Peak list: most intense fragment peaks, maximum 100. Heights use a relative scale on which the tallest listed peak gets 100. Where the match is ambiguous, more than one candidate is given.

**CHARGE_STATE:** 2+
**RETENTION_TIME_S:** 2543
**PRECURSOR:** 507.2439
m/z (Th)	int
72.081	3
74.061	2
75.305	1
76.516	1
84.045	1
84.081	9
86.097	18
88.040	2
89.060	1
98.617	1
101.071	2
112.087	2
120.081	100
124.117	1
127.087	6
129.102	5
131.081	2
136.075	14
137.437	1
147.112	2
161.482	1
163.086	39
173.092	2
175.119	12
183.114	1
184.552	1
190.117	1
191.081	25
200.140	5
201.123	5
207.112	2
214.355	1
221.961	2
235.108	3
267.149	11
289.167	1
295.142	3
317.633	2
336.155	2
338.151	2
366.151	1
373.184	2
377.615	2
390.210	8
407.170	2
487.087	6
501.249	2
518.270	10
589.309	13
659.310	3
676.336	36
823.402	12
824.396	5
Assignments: 175.119 [y1], 289.167 [y2], 390.210 [y3], 518.270 [y4], 589.309 [y5], 676.336 [y6], 823.402 [y7], 191.081 [b1], 338.151 [b2], 373.184 [y3-NH3], 501.249 [y4-NH3], 659.310 [y6-NH3], 407.170 [b3-H2O], 163.086 [a1], 207.112 [int. FS-CO], 235.108 [int. FS], 74.061 [Imm-T], 84.045 [Imm-Q-NH3], 101.071 [Imm-Q], 112.087 [Imm-R-NH3], 120.081 [Imm-F]
Suggested sequence: (+43.01)-FFSAQTNR
Match probability: 0.99
Theoretical neutral mass: 1012.4726 Da | Explained intensity: 69% | Cleavages seen: 7 of 7 | From protein: Kallistatin (SERPINA4, P29622) | Protein's organism: Homo sapiens | Measured neutral mass: 1012.473 Da

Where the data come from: The biological material was derived from Homo sapiens. Recorded for this sample: material: lung tissue; clinical group: lung squamous cell carcinoma tumor; method: label-free LC-MS/MS, Q Exactive, basic reversed-phase fractionation; fraction: bRPLC fraction 07. Protein cleavage by trypsin. Fragmentation by HCD.